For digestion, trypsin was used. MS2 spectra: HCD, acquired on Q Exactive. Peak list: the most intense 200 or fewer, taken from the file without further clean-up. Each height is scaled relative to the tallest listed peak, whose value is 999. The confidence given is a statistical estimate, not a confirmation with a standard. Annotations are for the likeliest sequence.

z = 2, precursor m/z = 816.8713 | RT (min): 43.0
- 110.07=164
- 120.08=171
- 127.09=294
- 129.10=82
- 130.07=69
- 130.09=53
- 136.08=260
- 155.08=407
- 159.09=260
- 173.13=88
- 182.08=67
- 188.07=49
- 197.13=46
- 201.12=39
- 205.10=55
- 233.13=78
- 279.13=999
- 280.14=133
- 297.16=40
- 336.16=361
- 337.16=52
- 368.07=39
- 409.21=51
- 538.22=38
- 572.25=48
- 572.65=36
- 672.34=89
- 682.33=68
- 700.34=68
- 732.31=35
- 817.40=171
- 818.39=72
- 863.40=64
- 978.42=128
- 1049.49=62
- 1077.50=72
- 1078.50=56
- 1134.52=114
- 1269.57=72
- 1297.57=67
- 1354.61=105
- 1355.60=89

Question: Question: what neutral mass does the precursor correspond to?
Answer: A neutral mass of 1631.728 Da follows from (m/z − 1.00728) × 2.

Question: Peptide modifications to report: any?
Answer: No, nothing to report.

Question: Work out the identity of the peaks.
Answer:
- 279.13: y(2)+
- 155.08: internal GP
- 336.16: y(3)+
- 127.09: internal GP-CO
- 136.08: immonium Y
- 120.08: immonium F
- 110.07: immonium H
- 280.14: y(2)+ iso1
- 978.42: b(9)+
- 1134.52: b(11)+
- 1354.61: b(13)+
- 1077.50: b(10)+
- 682.33: b(7)-H2O+
- 700.34: b(7)+
- 182.08: y(1)+
- 1297.57: b(12)+
- 863.40: b(8)+
- 1078.50: b(10)+ iso1
- 205.10: b(2)+
- 337.16: y(3)+ iso1

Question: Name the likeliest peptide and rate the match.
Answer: {"FGSTLGHYDVGYGPY": 0.99}

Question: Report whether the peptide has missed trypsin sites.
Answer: Zero missed sites.

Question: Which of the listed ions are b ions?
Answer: b2, b7, b8, b9, b10, b11, b12 and b13.